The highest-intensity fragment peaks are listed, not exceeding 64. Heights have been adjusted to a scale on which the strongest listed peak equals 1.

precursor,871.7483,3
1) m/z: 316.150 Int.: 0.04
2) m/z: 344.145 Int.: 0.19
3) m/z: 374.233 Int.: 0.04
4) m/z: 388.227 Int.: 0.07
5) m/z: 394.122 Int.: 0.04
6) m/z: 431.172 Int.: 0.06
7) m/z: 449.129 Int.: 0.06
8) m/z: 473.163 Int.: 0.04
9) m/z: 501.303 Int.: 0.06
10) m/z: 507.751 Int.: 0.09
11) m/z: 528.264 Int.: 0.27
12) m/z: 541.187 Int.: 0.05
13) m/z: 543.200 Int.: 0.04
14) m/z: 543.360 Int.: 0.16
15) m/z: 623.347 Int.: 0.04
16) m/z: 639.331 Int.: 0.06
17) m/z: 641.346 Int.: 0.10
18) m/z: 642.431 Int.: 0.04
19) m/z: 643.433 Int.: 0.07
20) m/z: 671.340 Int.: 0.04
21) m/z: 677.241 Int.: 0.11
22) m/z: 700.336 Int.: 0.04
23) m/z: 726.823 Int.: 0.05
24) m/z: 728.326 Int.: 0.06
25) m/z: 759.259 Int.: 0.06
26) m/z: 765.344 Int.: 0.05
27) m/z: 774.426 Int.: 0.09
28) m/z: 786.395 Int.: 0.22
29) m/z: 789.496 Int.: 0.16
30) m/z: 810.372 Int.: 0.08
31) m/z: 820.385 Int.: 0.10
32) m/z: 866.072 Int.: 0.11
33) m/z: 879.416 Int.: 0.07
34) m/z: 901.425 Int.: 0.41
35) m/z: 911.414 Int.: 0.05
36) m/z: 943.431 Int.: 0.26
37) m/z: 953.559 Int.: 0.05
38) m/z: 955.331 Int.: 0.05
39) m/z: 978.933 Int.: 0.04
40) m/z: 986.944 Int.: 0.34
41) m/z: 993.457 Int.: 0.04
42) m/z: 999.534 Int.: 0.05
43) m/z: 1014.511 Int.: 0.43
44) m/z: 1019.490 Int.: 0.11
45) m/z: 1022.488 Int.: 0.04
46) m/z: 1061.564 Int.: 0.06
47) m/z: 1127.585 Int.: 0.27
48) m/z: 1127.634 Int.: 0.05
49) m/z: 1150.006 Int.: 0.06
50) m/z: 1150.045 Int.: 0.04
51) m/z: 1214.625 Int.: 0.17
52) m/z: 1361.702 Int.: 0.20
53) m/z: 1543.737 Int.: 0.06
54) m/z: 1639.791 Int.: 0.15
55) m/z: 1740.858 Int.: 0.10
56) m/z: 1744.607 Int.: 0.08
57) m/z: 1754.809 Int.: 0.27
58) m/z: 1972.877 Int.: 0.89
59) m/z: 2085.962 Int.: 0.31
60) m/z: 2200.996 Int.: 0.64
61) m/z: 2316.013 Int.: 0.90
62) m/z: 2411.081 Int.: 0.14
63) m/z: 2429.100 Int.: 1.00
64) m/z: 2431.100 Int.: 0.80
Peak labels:
388.227 y3
639.331 y5
786.395 y6
901.425 y7
1014.511 y8
507.751 y8(2+)
1127.585 y9
1214.625 y10
1361.702 y11
1639.791 y13
820.385 y13(2+)
1754.809 y14
943.431 y15(2+)
1972.877 y16
986.944 y16(2+)
2085.962 y17
2200.996 y18
2316.013 y19
2429.100 y20
810.372 y20(3+)
528.264 b5
641.346 b6
1150.006 y19-NH3(2+)
2411.081 y20-H2O
623.347 b6-H2O
866.072 precursor-NH3(3+)
316.150 int(DLS)
344.145 int(LDD)
394.122 int(DDY)
431.172 int(DDLS)
449.129 int(SMDD)
541.187 int(DDYF)
ID: AILDDLSMDDYFSIIDFNHNVR (99%)
PTMs: none | Mass error: +0.5 ppm | Bond coverage: 16 of 21 | Measured neutral mass: 2612.223 Da

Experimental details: Cleaved with trypsin. Measured on timsTOF Pro.